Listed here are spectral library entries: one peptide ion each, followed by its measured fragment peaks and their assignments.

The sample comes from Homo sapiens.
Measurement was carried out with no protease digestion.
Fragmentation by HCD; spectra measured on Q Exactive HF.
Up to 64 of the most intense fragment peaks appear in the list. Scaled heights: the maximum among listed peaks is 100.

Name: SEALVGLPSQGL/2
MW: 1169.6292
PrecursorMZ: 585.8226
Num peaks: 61
84.045 7 immonium E-H2O
86.097 51 immonium L/I
87.045 8
89.060 14
101.071 12 immonium Q
120.082 8
120.374 7
129.103 11
132.103 18 y1
133.086 14
139.650 7
142.111 8
143.118 9
147.739 7
155.071 11
160.264 9
168.707 6
182.066 6
184.074 9
187.144 7
189.087 14 a2
189.124 22 y2
199.082 6
201.333 6
211.081 5
211.465 34
211.478 28
216.098 8 SQ internal
217.083 35 b2
227.176 7
229.117 7
238.467 8
243.134 7
270.182 10 LVG internal
286.617 7
288.120 70 b3
295.141 12 PSQ-H2O internal
299.172 15 y3-H2O
300.156 9 y3-NH3
301.163 22
313.152 25 PSQ internal
317.182 14 y3
320.443 5
341.525 5
370.174 9 PSQG internal
373.209 14 a4
387.190 12 y4-NH3
401.204 27 b4
404.215 7 y4
460.605 7
483.257 9 y5-H2O
484.242 7 y5-NH3
501.267 100 y5
551.948 7
602.400 7
670.378 11 b7
673.415 6
712.597 6
803.233 7
830.460 7
1088.313 7
Conf.: firm

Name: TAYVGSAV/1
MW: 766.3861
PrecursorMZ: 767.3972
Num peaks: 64
70.066 3
72.081 6 immonium V
129.103 5
136.076 62 immonium Y
145.098 3 a2
159.077 6 SA internal
173.092 19 b2
189.124 8 y2
198.087 12 GSA-H2O internal
212.103 2
212.451 6
212.463 3
216.098 3 GSA internal
226.119 5 VGS-H2O internal
235.108 7 AY internal
235.145 19 YV-CO internal
244.129 3 VGS internal
258.145 2 y3-H2O
263.140 13 YV internal
269.162 3
276.155 3 y3
287.171 5
291.134 19
295.140 2
297.156 13
299.135 4
301.164 4
311.172 3
313.151 9
315.166 20 y4-H2O
318.146 3
320.161 6 YVG internal
329.182 3
333.177 6 y4
334.176 5 AYV internal
336.132 3
336.156 100 b3
336.179 3
362.171 6
365.183 3
378.166 3
389.183 4
391.197 2 AYVG internal
393.177 4
407.193 5 YVGS internal
407.229 11 a4
414.235 6 y5-H2O
417.214 4 b4-H2O
419.194 2
432.249 9 y5
435.224 7 b4
446.241 3
460.220 4
462.199 3
464.251 4 a5
469.242 4
474.236 5 b5-H2O
476.214 4
478.232 2
490.228 2
492.244 3 b5
533.237 4
543.256 5
561.268 4 b6-H2O
Conf.: firm